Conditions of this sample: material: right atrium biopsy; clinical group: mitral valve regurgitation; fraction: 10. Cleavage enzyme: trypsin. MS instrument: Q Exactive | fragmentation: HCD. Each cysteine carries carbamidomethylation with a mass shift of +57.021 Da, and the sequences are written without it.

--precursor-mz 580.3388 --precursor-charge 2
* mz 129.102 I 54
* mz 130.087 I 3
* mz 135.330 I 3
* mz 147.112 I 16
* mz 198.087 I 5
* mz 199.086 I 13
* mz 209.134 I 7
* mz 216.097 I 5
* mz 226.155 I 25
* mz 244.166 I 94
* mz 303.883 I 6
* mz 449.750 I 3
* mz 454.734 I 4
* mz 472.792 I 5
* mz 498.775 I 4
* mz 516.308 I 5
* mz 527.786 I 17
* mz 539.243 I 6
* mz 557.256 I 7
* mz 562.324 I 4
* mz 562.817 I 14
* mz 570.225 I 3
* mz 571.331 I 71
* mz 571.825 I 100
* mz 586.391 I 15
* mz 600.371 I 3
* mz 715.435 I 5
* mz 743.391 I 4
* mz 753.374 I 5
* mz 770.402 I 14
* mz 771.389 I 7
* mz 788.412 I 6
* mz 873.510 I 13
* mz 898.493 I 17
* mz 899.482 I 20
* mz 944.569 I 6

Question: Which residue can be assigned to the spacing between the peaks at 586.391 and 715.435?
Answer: It works out to 129.044, which fits glutamate (E) (residue mass 129.043).

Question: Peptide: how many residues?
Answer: 10 residues long.

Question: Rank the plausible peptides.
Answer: QSTKETLKPK (confident)

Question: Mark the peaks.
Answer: 129.102 y1-H2O+; 130.087 y1-NH3+; 147.112 y1+; 198.087 b2-H2O+; 216.097 b2+; 226.155 y2-H2O+; 244.166 y2+; 449.750 b8-H2O++; 472.792 y8++; 498.775 b9-NH3++; 516.308 y9++; 557.256 b5-NH3+; 571.331 precursor-H2O++; 571.825 precursor-NH3++; 586.391 y5+; 715.435 y6+; 770.402 b7-H2O+; 771.389 b7-NH3+; 788.412 b7+; 898.493 b8-H2O+; 899.482 b8-NH3+; 944.569 y8+